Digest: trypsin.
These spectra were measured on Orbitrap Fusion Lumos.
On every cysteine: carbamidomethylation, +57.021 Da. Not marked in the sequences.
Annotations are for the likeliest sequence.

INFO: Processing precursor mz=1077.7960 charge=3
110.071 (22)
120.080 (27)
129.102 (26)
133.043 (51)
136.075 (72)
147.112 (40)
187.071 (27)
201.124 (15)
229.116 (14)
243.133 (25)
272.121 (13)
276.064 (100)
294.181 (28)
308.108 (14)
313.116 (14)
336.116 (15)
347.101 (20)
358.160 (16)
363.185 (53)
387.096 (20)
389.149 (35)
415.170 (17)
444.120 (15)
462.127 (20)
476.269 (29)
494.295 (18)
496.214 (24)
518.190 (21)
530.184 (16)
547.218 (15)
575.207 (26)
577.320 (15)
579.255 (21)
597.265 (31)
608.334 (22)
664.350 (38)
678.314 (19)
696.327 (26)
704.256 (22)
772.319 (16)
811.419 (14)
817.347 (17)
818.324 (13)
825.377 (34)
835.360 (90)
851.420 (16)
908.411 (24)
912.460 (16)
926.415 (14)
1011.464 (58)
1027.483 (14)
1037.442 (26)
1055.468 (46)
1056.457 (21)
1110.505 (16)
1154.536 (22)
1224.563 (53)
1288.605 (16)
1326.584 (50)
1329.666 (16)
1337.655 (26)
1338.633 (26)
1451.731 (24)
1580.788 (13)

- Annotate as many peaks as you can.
  110.071 imm. H
120.080 imm. F
129.102 y1-H2O
133.043 imm. C(cam)
136.075 imm. Y
147.112 y1
272.121 internal DGV
336.116 internal GDY
363.185 y3
476.269 y4
496.214 b5
577.320 y5
579.255 b6-H2O
597.265 b6
664.350 y6
678.314 b7-H2O
696.327 b7
811.419 y7
825.377 b8
908.411 b9-H2O
912.460 y8
926.415 b9
1037.442 b10-H2O
1055.468 b10
1056.457 p-CH4SO 3+
1154.536 b11
1288.605 y11
1326.584 b13

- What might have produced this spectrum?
  SDGVHTVETEVGDYM(ox)FCFDNTFSTISEK (0.99)